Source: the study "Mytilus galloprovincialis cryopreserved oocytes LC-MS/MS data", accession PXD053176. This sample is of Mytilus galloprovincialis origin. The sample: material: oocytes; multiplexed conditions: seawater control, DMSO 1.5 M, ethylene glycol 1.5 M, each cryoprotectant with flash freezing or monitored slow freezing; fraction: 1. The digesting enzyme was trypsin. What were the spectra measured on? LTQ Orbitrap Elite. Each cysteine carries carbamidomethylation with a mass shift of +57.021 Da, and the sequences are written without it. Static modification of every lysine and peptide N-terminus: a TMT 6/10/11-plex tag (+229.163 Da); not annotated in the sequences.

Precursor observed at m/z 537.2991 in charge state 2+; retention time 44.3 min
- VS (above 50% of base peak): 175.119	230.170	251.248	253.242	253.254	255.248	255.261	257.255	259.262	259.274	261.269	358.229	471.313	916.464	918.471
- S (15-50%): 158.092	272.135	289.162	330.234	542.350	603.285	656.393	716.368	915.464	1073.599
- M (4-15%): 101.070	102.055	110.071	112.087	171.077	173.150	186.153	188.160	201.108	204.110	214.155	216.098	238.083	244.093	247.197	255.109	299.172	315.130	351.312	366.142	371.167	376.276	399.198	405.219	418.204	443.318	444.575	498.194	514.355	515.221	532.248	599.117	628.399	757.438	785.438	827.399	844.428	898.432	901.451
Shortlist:
1. QLANENR [almost certain, 99%]
PTMs: only the fixed ones | Formula: C41[13C]4H77N14[15N]O15 | Calculated mass: 1072.5828 Da | Precursor mass error: +0.8 ppm | Bond coverage: 6 of 6 | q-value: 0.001 | Protein match: ZP domain-containing protein (MGAL_10B052630, A0A8B6FDI6) | Organism: Mytilus galloprovincialis
Identified fragments:
b1: 358.229
intact tag: 230.170
b2: 471.313
y1: 175.119
b3: 542.350
b4: 656.393
y2: 289.162
y6: 716.368
a1: 330.234
y2-17: 272.135
y5: 603.285
y1-17: 158.092
b5: 785.438
y4-17: 515.221
a2: 443.318
y4: 532.248
imm. R-17: 112.087
a4: 628.399
int LAN: 299.172
a5: 757.438
imm. E: 102.055
y3: 418.204
a3: 514.355
int ANE: 315.130
imm. Q: 101.070